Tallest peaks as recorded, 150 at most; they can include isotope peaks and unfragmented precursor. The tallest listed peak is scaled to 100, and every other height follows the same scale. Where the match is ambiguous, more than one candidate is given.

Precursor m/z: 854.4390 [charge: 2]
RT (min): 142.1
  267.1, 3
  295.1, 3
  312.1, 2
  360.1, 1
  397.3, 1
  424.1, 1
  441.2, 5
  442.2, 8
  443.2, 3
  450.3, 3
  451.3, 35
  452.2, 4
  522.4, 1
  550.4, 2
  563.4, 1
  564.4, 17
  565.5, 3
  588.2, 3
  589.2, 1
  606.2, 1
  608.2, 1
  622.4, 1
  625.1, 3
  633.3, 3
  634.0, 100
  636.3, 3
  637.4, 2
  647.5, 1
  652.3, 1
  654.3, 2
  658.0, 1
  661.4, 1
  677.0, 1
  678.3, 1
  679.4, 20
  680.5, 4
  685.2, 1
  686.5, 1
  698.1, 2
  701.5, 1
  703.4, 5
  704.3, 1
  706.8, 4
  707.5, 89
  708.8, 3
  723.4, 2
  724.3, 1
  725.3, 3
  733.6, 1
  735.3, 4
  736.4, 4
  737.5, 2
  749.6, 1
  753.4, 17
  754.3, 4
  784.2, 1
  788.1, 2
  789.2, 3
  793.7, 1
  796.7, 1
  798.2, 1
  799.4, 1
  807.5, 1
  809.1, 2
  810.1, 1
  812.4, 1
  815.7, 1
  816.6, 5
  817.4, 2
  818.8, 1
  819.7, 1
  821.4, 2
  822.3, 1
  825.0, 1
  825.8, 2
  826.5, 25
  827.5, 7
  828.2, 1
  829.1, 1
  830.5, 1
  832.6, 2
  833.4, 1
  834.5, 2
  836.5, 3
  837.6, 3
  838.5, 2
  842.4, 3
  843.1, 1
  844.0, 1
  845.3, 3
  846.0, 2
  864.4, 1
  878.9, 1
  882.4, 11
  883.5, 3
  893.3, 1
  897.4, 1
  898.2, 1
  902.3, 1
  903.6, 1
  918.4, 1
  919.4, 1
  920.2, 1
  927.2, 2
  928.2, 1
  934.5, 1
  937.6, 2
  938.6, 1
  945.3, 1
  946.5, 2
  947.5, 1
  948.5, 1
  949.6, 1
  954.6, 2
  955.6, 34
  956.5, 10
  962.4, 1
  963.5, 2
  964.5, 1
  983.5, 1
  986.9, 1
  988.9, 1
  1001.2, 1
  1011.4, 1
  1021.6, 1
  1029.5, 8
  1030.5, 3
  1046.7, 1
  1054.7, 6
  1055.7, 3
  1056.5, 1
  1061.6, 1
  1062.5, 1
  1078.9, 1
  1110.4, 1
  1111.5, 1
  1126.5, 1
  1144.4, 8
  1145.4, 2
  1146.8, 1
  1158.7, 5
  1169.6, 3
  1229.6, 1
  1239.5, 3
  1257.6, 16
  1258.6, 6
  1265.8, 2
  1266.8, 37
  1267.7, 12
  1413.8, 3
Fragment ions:
451.3 y1
564.4 y2
679.4 y3
826.5 y4
955.6 y5
1054.7 y6
1169.6 y7
1266.8 y8
634.0 y8++
1413.8 y9
707.5 y9++
295.1 b2
442.2 b3
753.4 b6
882.4 b7
1029.5 b8
1144.4 b9
1257.6 b10
937.6 y5-H2O
636.3 b5-H2O
735.3 b6-H2O
1239.5 b10-H2O
267.1 a2
725.3 a6
443.2 b3 iso1
452.2 y1 iso1
565.5 y2 iso1
637.4 b5-H2O iso1
680.5 y3 iso1
754.3 b6 iso1
827.5 y4 iso1
883.5 b7 iso1
938.6 y5-H2O iso1
956.5 y5 iso1
1030.5 b8 iso1
1055.7 y6 iso1
1145.4 b9 iso1
1258.6 b10 iso1
1267.7 y8 iso1
Top hit: MYFPDVEFDIK[+304.2071]
Estimated confidence: 99%
Theoretical neutral mass: 1706.8550 Da
Precursor error: +4.9 ppm
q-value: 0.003
From protein: Neuroblast differentiation-associated protein AHNAK (AHNAK, Q09666)
Protein's organism: Homo sapiens
Observed mass: 1706.863 Da
Order not shown by the fragments: M1-Y2

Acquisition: The sample was prepared from Homo sapiens. The proteins were cleaved with trypsin. Precursors were fragmented using CID; instrument: Orbitrap Fusion. Fragment masses are of low resolution, good to about 0.5 m/z.